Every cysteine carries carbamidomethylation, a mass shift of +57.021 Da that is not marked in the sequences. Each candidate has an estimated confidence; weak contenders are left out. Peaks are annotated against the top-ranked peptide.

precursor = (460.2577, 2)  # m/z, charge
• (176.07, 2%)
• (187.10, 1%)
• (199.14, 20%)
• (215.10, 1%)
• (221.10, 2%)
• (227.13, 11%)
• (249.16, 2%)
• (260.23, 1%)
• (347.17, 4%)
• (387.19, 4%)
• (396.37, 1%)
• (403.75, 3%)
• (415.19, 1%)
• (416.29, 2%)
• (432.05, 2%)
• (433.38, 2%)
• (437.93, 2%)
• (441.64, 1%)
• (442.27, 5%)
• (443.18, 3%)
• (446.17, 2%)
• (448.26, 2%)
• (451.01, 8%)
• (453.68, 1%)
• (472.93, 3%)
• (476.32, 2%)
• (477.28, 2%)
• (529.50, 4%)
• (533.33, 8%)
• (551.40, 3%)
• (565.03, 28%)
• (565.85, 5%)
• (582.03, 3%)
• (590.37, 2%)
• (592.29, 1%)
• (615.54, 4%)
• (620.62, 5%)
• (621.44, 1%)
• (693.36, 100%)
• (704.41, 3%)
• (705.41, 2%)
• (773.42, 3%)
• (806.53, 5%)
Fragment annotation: a2 = 199.14; b2 = 227.13; y2 = 260.23; y5^2 = 347.17; b3 = 387.19; y6^2 = 403.75; precursor-H2O^2 = 451.01; y4 = 533.33; y5 = 693.36; b6 = 773.42; y6 = 806.53
ID: LICSWLK
ID confidence: almost certain, 99%
Elemental formula: C43H70N10O10S; Precursor mass error: +1.2 ppm; Protein match: Inositol monophosphatase family protein (NWMN_2212, A0A0H3KA34); Residues: 12-18; Taxon: Staphylococcus aureus

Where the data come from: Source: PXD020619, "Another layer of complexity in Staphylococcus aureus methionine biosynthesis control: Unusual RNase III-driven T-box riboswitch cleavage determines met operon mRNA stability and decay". The sample derives from Staphylococcus aureus subsp. aureus str. Newman. Protein cleavage by trypsin. Fragmentation used: CID. Expect fragment mass errors of up to 0.5 m/z.